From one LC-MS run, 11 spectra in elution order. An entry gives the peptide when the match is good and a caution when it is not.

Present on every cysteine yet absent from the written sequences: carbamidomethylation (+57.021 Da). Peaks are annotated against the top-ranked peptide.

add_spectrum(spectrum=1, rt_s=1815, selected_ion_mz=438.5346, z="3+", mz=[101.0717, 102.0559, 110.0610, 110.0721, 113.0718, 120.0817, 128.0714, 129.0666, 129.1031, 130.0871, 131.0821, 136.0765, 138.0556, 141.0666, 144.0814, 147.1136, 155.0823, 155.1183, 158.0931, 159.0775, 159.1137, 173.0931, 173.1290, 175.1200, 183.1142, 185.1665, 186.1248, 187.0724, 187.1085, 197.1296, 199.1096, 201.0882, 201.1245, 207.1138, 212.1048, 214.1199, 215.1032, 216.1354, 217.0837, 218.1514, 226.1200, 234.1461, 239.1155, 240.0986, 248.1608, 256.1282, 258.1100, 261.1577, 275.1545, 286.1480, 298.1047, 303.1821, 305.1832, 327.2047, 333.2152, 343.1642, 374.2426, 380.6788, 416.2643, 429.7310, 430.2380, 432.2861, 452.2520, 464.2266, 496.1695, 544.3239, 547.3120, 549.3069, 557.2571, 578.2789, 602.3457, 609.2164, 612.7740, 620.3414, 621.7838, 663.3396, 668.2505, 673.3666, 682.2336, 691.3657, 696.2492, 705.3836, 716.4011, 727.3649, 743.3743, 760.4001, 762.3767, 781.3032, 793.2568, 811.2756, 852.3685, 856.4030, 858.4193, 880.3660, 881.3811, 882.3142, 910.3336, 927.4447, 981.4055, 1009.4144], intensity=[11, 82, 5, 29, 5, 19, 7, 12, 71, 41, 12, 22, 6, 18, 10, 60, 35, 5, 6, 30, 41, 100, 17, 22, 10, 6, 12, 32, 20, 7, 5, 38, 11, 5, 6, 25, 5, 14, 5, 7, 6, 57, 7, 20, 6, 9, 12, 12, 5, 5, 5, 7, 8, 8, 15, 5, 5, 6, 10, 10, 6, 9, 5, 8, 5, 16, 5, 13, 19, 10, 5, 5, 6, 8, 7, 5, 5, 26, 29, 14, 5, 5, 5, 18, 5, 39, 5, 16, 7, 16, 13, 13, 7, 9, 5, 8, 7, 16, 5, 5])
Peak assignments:
- y1 +K, 147.1136
- y2 +S, 234.1461
- y3 +V, 333.2152
- y4 +V, 432.2861
- y5 +D, 547.3120
- y7 +SA, 705.3836
- y8 +E(na), 856.4030
- y9 +A, 927.4447
- y9^2, 464.2266
- y11^2 +GE, 557.2571
- y12^2 +E, 621.7838
- b2 +AE, 201.0882
- b3 +G, 258.1100
- b6 +EAE(na), 609.2164
- b7 +S, 696.2492
- b9 +AD, 882.3142
- y1-18, 129.1031
- y1-17, 130.0871
- y2-18, 216.1354
- y12-18^2, 612.7740
- b3-18, 240.0986
- a2, 173.0931
- a7, 668.2505
- Imm-E, 102.0559
Assignment: AEGEAESADVVSK plus a sodium ion in place of a proton (+21.982 Da), site not determined
Assignment confidence: good

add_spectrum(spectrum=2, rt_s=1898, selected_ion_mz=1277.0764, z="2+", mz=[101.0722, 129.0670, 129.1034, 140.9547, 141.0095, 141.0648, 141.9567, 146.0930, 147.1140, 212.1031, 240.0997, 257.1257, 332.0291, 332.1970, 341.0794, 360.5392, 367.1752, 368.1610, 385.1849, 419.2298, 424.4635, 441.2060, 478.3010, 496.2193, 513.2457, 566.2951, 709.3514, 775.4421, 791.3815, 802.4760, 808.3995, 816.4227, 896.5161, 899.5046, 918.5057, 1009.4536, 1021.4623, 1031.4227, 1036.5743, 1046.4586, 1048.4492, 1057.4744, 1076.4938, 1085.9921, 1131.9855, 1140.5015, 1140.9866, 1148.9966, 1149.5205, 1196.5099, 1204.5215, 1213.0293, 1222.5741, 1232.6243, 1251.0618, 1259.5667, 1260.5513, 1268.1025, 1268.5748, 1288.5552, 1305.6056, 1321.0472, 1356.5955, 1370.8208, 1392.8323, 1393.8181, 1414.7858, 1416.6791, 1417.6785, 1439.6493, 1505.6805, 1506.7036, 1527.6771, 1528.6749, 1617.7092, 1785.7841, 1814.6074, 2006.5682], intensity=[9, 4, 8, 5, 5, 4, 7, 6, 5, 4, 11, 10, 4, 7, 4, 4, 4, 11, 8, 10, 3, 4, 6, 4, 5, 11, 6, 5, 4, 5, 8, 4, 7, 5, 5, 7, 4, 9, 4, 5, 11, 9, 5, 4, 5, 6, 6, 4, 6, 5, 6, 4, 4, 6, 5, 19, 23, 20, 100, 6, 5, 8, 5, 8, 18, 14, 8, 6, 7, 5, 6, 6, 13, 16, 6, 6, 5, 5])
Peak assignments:
- y1 +K, 147.1140
- y3 +GQ, 332.1970
- y4 +S, 419.2298
- y5 +F, 566.2951
- y7 +NQ, 808.3995
- y9 +SE(na), 1046.4586
- y13, 1527.6771
- y20^2, 1213.0293
- b2 +QQ, 257.1257
- b3 +Q, 385.1849
- b4 +Q, 513.2457
- y1-18, 129.1034
- y7-17, 791.3815
- y19-17^2, 1140.5015
- y20-17^2, 1204.5215
- b2-17, 240.0997
- b3-18, 367.1752
- b3-17, 368.1610
- b4-17, 496.2193
- b8-17, 1009.4536
- a1, 101.0722
- p-17^2, 1268.5748
- y13 iso1, 1528.6749
Assignment: QQQQQQQEPQQQSENQFSGQK with a sodium ion in place of a proton (+21.982 Da) (unlocalised)
Assignment confidence: good
From protein: Ras-like protein 1 (RAS1, Q59XU5)

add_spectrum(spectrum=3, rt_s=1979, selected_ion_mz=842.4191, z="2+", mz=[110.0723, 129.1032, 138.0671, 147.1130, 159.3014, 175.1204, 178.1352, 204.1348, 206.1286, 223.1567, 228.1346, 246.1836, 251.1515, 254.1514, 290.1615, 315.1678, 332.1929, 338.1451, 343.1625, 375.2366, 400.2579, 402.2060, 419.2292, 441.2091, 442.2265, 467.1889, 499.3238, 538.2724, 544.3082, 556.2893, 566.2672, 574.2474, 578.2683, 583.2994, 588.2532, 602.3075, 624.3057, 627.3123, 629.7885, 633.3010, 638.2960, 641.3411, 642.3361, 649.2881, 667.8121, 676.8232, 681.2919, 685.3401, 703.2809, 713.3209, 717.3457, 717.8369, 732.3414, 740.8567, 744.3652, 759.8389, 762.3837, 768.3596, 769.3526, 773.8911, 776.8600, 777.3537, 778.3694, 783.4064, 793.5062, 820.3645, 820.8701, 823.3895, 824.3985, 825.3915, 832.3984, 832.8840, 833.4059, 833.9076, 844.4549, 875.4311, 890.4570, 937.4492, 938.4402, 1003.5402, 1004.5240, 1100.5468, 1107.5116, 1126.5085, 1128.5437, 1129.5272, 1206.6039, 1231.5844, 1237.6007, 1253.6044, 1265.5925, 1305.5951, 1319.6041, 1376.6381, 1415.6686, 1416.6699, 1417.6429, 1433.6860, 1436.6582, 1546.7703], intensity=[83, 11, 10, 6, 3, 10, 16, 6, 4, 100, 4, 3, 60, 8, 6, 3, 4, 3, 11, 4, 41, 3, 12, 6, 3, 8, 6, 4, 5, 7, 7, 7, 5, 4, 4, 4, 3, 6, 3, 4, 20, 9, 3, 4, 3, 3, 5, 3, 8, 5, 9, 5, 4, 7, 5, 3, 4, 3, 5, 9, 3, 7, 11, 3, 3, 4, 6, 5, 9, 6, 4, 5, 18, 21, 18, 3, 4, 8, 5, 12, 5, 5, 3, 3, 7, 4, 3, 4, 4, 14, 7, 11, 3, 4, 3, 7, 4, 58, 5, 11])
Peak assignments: -
Assignment: unidentified

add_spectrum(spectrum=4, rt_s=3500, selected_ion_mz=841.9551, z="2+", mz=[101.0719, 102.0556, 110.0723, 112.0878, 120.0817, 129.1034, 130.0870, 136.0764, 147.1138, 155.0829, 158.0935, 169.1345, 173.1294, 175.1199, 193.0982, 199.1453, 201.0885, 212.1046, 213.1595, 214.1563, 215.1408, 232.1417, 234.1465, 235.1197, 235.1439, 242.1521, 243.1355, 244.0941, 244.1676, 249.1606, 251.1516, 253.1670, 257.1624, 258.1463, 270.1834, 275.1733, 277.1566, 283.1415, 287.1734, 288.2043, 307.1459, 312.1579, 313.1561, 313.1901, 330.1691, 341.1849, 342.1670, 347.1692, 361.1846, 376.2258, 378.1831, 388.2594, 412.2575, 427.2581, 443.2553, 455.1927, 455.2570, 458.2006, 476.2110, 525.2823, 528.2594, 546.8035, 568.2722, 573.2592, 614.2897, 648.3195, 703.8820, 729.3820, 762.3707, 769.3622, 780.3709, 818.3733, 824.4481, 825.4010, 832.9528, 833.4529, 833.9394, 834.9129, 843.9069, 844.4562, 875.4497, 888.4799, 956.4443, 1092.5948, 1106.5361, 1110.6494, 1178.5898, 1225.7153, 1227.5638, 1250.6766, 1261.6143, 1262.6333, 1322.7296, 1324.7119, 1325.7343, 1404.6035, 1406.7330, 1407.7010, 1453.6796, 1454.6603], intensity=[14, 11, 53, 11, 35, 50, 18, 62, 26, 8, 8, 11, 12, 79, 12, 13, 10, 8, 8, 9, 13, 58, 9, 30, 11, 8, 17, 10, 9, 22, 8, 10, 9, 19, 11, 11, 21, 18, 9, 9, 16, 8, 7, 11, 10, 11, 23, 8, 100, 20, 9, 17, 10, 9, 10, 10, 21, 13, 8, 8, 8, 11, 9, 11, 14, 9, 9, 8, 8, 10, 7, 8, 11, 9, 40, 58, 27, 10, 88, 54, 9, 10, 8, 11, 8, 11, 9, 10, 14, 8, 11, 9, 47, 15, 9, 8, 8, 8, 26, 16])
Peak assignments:
- y1 +R, 175.1199
- y3 +GE, 361.1846
- y4 +N(deam), 476.2110
- y5 +P, 573.2592
- y13^2, 703.8820
- b2 +YI, 277.1566
- b3 +V, 376.2258
- b10, 1110.6494
- b12 +PN(deam), 1322.7296
- y1-17, 158.0935
- y4-18, 458.2006
- y7-17, 769.3622
- y10-17, 1106.5361
- a2, 249.1606
- p-18^2, 832.9528
- p-17^2, 833.4529
- Imm-E, 102.0556
- Imm-H, 110.0723
- Imm-R-17, 112.0878
- Imm-Y, 136.0764
Assignment: YIVLASHLGRPN(deam)GER
Assignment confidence: fair

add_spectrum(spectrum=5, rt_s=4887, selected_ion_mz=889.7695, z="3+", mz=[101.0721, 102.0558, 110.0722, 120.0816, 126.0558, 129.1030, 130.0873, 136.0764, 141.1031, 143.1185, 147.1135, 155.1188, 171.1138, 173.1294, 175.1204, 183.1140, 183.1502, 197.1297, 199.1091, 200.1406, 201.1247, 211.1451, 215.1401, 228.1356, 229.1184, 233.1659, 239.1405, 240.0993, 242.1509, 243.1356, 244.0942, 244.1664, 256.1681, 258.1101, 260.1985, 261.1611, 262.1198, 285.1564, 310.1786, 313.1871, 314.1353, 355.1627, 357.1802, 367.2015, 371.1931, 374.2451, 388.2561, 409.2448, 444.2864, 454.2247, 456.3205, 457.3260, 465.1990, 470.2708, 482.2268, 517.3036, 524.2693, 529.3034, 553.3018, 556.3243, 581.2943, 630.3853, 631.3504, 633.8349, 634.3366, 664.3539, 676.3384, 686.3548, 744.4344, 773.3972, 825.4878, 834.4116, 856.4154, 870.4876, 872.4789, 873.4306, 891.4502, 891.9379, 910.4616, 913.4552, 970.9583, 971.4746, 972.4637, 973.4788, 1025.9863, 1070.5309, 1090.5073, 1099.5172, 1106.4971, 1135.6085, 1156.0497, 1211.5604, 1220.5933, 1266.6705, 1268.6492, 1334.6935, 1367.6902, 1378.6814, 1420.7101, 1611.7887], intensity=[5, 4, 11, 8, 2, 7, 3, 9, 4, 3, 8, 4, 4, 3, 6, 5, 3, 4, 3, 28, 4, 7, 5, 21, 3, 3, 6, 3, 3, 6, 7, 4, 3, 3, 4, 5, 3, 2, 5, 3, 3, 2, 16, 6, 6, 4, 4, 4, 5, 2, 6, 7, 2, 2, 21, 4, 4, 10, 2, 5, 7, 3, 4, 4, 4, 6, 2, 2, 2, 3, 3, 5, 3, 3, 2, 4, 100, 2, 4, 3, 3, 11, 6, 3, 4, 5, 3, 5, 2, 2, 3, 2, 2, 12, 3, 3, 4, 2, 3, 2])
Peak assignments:
- y1 +R, 175.1204
- y5, 556.3243
- y7 +YD, 834.4116
- y8 +H, 971.4746
- y9 +V, 1070.5309
- y11 +PV, 1266.6705
- y11^2, 633.8349
- y12 +T, 1367.6902
- y15^2 +TNE, 856.4154
- y16^2 +N, 913.4552
- y17^2 +N(deam), 970.9583
- y19^2 +EQ, 1099.5172
- y20^2 +I, 1156.0497
- y21^2 +E, 1220.5933
- b2 +NI, 228.1356
- b3 +E, 357.1802
- b4 +I, 470.2708
- y18-18^2, 1025.9863
- y19-18^2, 1090.5073
- y21-18^2, 1211.5604
- b5-18, 581.2943
- a2, 200.1406
- internal LNG, 285.1564
- internal IEQ, 371.1931
- Imm-Q, 101.0721
- Imm-E, 102.0558
- Imm-H, 110.0722
- Imm-Y, 136.0764
- y11^2 iso1, 634.3366
Assignment: NIEIEQN(deam)NTNETPVVHYDLNGPR
Assignment confidence: tentative
Not ruled out: NIEIEQNNTN(deam)ETPVVHYDLNGPR (speculative); NIEIEQNN(deam)TNETPVVHYDLNGPR (speculative)
From protein: NADPH--cytochrome P450 reductase (NCP1, A0A1D8PLR7)

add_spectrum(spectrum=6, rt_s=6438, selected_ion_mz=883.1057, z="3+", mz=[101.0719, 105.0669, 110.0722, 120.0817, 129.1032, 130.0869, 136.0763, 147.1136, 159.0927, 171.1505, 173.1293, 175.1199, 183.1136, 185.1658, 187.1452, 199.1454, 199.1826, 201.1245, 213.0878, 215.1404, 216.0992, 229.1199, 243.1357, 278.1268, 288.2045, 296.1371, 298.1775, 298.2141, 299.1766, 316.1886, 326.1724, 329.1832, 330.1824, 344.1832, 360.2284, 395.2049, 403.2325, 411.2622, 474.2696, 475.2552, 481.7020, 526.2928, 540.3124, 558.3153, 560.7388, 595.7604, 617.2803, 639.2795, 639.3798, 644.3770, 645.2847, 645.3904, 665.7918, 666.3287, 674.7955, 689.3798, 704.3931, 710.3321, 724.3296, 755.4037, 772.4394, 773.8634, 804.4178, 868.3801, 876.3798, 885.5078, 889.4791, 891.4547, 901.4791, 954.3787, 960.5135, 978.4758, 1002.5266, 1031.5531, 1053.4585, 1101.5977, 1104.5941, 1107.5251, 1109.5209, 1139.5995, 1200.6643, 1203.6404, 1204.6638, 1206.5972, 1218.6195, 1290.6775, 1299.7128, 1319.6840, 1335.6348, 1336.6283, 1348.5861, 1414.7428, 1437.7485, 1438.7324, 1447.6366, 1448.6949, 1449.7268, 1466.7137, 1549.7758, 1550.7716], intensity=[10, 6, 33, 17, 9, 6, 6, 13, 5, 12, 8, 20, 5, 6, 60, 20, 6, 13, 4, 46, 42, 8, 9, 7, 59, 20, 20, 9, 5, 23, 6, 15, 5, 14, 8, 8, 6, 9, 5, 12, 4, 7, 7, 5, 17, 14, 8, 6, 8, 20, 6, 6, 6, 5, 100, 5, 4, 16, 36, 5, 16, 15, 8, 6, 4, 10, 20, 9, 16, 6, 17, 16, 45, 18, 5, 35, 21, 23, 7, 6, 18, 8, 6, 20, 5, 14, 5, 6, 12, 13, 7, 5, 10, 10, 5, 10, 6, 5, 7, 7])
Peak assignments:
- y1 +R, 175.1199
- y2 +L, 288.2045
- y3 +D, 403.2325
- y4 +A, 474.2696
- y6 +GL, 644.3770
- y7 +Q, 772.4394
- y8 +E, 901.4791
- y9 +T, 1002.5266
- y10 +V, 1101.5977
- y11 +V, 1200.6643
- b3 +ASH, 296.1371
- b4 +V, 395.2049
- b8, 868.3801
- b10^2 +HD, 560.7388
- b11^2 +L, 617.2803
- b12 +D, 1348.5861
- b12^2, 674.7955
- b13^2 +V, 724.3296
- b14^2 +V, 773.8634
- y7-17, 755.4037
- b3-18, 278.1268
- b12-18^2, 665.7918
- internal VVV, 298.2141
- Imm-Q, 101.0719
- Imm-H, 110.0722
Assignment: ASHVDQTEHDLDVVVTEQGLADLR
Assignment confidence: firm
Chemical formula: C111H179N33O42
Monoisotopic mass: 2646.2885 Da
From protein: Acetyl-CoA hydrolase (ACH1, P83773)
Residues whose order the peaks leave open: A1-H3, D5-E8, H9-D10, G19-L20

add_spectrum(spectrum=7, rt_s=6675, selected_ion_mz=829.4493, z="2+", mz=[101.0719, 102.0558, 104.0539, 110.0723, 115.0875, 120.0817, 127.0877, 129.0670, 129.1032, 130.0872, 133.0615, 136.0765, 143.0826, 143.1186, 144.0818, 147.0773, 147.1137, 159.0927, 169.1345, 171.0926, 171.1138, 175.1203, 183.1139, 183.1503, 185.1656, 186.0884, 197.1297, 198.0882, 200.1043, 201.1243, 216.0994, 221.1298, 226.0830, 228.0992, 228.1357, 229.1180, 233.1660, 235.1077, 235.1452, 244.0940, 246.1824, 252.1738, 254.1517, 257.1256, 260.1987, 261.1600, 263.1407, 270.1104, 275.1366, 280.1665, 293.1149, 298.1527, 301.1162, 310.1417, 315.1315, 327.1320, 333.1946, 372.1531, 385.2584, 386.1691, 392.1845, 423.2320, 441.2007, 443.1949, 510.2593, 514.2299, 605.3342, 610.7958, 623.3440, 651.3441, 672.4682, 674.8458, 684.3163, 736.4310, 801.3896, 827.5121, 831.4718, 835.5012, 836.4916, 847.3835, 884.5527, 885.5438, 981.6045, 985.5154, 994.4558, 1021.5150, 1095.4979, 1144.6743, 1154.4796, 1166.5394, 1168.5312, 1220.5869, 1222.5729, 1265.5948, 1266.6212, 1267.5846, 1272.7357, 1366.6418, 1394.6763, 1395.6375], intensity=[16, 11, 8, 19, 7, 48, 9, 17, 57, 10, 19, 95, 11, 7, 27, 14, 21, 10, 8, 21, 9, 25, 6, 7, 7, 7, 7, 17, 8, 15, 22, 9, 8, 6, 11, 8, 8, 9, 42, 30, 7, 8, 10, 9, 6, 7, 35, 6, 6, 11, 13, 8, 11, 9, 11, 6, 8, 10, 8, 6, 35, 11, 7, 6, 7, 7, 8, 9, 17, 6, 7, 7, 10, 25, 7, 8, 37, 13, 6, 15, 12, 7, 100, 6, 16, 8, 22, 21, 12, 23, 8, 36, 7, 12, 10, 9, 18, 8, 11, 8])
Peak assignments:
- y1 +K, 147.1137
- y2 +V, 246.1824
- y6, 672.4682
- y8 +PD, 884.5527
- y9 +P, 981.6045
- y10 +Y, 1144.6743
- y12 +GA, 1272.7357
- b2 +AA, 143.0826
- b3 +N, 257.1256
- b4 +Q(deam), 386.1691
- b5 +G, 443.1949
- b6 +A, 514.2299
- y1-18, 129.1032
- y1-17, 130.0872
- b12-18, 1168.5312
- a2, 115.0875
- internal NQ(deam)G, 301.1162
- internal PPD, 310.1417
- internal ANQ(deam), 315.1315
- internal ANQ(deam)G, 372.1531
- internal PPDLS, 510.2593
- internal PPDLSL, 623.3440
- Imm-Y, 136.0765
Assignment: AANQ(deam)GAYPPDLSLIVK
Assignment confidence: fair
Not ruled out: AAN(deam)QGAYPPDLSLIVK (speculative)
From protein: Cytochrome b-c1 complex catalytic subunit, mitochondrial (CYT1, A0A1D8PHA3)

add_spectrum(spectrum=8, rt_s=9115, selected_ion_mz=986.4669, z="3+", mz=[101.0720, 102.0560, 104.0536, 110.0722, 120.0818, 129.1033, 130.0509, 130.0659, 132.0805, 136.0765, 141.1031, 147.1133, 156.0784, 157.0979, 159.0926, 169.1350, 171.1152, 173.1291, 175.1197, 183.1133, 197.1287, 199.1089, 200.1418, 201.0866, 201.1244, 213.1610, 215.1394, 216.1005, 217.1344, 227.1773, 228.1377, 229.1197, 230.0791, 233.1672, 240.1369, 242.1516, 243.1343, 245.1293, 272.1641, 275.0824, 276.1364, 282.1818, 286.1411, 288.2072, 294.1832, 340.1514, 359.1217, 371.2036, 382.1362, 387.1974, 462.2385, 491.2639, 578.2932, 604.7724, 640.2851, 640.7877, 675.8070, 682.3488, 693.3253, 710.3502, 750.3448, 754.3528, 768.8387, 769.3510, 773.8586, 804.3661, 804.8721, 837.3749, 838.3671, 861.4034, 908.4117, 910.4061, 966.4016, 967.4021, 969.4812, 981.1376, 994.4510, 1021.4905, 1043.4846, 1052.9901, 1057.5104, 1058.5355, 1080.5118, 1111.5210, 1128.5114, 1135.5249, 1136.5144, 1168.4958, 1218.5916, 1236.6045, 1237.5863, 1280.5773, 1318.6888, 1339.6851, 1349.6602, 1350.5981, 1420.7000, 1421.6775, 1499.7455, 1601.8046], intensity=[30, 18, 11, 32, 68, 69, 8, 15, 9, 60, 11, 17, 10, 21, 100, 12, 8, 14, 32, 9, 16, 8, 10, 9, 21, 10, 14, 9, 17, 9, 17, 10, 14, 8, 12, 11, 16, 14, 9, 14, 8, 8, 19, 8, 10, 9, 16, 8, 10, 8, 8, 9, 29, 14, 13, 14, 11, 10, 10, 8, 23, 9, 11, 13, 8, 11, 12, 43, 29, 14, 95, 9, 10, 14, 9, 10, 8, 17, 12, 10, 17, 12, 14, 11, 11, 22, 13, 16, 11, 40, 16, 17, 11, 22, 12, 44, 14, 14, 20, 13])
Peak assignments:
- y1 +R, 175.1197
- y4 +SQT, 491.2639
- y5 +S, 578.2932
- y6 +D, 693.3253
- y7 +G, 750.3448
- y8 +S, 837.3749
- y9 +A, 908.4117
- y10 +I, 1021.4905
- y11 +N, 1135.5249
- y12 +T, 1236.6045
- y13 +L, 1349.6602
- y14 +A, 1420.7000
- b3 +EDH, 382.1362
- b8, 966.4016
- b10^2 +LE, 604.7724
- b11^2 +A, 640.2851
- b12 +A, 1350.5981
- b12^2, 675.8070
- b13^2 +W, 768.8387
- b14^2 +A, 804.3661
- y3-17, 387.1974
- y12-18, 1218.5916
- a1, 102.0560
- internal ASG, 216.1005
- internal IAS, 272.1641
- Imm-Q, 101.0720
- Imm-M, 104.0536
- Imm-H, 110.0722
- Imm-W, 159.0926
- b11^2 iso1, 640.7877
- b14^2 iso1, 804.8721
- b8 iso1, 967.4021
Assignment: EDHPDMLQLEAAWALTNIASGDSSQTR with an M+1 precursor
Assignment confidence: firm
Chemical formula: C124H194N36O46S
Monoisotopic mass: 2955.3669 Da
From protein: Importin subunit alpha (CAALFM_C500150CA, A0A1D8PMU8)
Residues whose order the peaks leave open: E1-H3, P4-Q8, L9-E10, S24-T26

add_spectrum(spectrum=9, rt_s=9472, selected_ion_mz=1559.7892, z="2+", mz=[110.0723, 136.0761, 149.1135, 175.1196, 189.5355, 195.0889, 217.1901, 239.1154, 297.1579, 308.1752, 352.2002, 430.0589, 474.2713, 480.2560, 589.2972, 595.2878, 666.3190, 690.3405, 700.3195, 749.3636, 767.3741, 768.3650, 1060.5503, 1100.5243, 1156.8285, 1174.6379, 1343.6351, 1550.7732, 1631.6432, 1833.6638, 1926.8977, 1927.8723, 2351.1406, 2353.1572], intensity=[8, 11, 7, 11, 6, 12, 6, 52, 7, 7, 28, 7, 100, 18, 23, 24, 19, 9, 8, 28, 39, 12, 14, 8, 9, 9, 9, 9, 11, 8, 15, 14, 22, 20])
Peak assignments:
- y1 +R, 175.1196
- y4 +GIE, 474.2713
- y5 +N(deam), 589.2972
- y6 +T, 690.3405
- b2 +TH, 239.1154
- b3 +L, 352.2002
- b4 +Q, 480.2560
- b5 +D, 595.2878
- b6 +A, 666.3190
- b7 +T, 767.3741
- b7-18, 749.3636
- b10-18, 1060.5503
- p-17^2, 1550.7732
- Imm-H, 110.0723
- Imm-Y, 136.0761
Assignment: THLQDATPLTLGQEFSGYVQQLTN(deam)GIER with an M+1 precursor
Assignment confidence: good
Chemical formula: C136H213N37O47
Monoisotopic mass: 3116.5415 Da
From protein: fumarate hydratase (FUM12, A0A1D8PKV4)
Residues whose order the peaks leave open: T1-H2, P8-L22, G25-E27

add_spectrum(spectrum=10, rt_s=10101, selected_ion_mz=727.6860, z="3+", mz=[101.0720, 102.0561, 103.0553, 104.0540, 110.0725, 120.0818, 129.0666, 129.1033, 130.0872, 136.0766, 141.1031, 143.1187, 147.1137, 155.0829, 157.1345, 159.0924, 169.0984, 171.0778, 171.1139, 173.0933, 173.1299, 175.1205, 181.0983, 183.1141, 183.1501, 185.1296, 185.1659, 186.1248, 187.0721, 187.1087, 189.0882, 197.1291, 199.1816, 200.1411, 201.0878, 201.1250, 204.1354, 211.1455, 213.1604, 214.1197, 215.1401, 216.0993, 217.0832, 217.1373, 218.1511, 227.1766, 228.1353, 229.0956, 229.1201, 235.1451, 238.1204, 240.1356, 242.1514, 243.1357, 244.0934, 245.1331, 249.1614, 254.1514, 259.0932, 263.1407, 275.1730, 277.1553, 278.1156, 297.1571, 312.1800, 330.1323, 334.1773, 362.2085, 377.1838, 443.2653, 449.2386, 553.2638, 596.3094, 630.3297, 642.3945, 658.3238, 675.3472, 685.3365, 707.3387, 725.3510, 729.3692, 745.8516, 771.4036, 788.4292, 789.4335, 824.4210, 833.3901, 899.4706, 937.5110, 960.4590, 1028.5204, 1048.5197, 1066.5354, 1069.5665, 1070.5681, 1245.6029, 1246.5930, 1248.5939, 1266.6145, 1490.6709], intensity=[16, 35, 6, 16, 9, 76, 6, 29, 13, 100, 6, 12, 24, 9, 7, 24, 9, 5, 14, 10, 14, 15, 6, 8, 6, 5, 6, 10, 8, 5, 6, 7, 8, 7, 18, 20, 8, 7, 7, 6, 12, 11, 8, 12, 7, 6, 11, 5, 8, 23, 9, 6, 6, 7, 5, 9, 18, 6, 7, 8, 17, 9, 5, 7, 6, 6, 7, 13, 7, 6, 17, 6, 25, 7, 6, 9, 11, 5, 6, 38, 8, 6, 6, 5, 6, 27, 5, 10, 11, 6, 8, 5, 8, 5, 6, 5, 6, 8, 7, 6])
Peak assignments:
- y1 +K, 147.1137
- y2 +G, 204.1354
- y3 +A, 275.1730
- y11, 1246.5930
- y13^2 +PF, 745.8516
- b2 +VY, 263.1407
- b3 +N, 377.1838
- y1-18, 129.1033
- y1-17, 130.0872
- y2-18, 186.1248
- y2-17, 187.1087
- b2-18, 245.1331
- a2, 235.1451
- internal LAG, 242.1514
- Imm-E, 102.0561
- Imm-M, 104.0540
- Imm-F, 120.0818
- Imm-Y, 136.0766
Assignment: VYNVTNPFDFMENISLAGK and a sodium ion in place of a proton (+21.982 Da), position not fixed by the fragments
Assignment confidence: tentative

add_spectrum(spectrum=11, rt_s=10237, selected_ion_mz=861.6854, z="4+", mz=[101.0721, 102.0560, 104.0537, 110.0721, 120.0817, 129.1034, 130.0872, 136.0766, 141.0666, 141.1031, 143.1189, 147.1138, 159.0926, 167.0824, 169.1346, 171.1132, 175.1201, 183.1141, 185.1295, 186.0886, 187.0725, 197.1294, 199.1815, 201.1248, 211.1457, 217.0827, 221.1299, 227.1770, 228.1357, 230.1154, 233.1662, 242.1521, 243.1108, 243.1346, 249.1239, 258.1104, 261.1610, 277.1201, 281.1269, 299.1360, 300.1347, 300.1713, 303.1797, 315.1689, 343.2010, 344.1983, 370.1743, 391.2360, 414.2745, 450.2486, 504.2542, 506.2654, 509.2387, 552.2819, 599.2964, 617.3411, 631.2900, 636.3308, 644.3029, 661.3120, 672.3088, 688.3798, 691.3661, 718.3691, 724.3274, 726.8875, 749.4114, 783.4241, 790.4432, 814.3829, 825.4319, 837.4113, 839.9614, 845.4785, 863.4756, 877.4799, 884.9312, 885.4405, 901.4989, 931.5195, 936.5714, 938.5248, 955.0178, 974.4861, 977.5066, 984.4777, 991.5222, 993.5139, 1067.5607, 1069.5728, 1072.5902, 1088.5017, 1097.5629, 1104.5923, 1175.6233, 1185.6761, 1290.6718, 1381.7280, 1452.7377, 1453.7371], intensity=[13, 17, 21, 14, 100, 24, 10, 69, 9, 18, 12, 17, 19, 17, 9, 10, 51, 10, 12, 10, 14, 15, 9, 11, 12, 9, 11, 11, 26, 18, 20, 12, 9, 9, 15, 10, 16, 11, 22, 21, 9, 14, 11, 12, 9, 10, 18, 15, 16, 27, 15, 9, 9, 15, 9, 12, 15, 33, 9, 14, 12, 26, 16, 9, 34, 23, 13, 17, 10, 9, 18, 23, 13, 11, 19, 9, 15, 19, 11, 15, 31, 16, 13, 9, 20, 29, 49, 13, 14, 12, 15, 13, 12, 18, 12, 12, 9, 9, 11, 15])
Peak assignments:
- y1 +R, 175.1201
- y4 +SQN, 504.2542
- y5 +L, 617.3411
- y6 +A, 688.3798
- y7 +H, 825.4319
- y8 +L, 938.5248
- y9 +E, 1067.5607
- y12 +SNL, 1381.7280
- y12^2, 691.3661
- y13 +A, 1452.7377
- y13^2, 726.8875
- y14^2 +I, 783.4241
- y15^2 +L, 839.9614
- y19^2, 1069.5728
- b2 +IW, 300.1713
- y13-17^2, 718.3691
- y21-18^2, 1175.6233
- internal GAG, 186.0886
- internal AGT, 230.1154
- internal AAD, 258.1104
- internal SNL, 315.1689
- internal TQL, 343.2010
- Imm-Q, 101.0721
- Imm-E, 102.0560
- Imm-M, 104.0537
- Imm-H, 110.0721
- Imm-W, 159.0926
- y13 iso1, 1453.7371
Assignment: IWCAGAGTAADTEMVTQLIASNLELHALSQNR with an M+2 precursor
Assignment confidence: good
Chemical formula: C146H237N43O49S2
Monoisotopic mass: 3440.6817 Da
From protein: proteasome endopeptidase complex (PUP1, A0A1D8PU67)
Residues whose order the peaks leave open: I1-W2, C3-E13, M14-Q17, S21-L23, S29-N31

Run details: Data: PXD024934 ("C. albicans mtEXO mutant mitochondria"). The material is from Candida albicans. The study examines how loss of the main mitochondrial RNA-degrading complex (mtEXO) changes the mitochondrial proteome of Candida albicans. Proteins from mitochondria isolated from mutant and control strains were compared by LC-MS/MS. Proteolysis: trypsin. The mass spectrometer used was LTQ Orbitrap Elite, with HCD as the fragmentation method.